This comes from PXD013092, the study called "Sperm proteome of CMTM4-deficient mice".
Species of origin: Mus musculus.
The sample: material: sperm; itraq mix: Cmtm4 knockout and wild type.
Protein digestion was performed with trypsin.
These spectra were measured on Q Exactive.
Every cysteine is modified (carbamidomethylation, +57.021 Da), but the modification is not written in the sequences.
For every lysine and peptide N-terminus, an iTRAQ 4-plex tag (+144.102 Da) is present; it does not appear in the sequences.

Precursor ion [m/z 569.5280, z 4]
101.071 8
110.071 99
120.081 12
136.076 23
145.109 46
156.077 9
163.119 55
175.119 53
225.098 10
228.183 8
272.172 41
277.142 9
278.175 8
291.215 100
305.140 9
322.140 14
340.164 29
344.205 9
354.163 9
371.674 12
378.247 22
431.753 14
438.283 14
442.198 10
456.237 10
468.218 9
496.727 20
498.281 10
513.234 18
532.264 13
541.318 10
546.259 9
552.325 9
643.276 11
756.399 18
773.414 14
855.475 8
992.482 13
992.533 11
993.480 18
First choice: CHAGHLN[Deamidated]GVYHQGGTYSK
Confidence in the match: fairly confident, 95%
Elemental formula: C93[13C]6H147N29[15N]2O29S
Precursor error: -0.6 ppm
Backbone bonds with an ion: 11 of 17
Source protein: Fibrinogen gamma chain (Fgg, Q8VCM7)
Organism: Mus musculus
Precursor neutral mass: 2274.083 Da
Fragment annotation:
291.215,y1+
378.247,y2+
541.318,y3+
756.399,y6+
305.140,b1+
442.198,b2+
513.234,b3+
354.163,b5++
468.218,b7++
496.727,b8++
546.259,b9++
277.142,a1+
322.140,int(GTY)
101.071,Imm-Q
110.071,Imm-H
136.076,Imm-Y
145.109,tag ion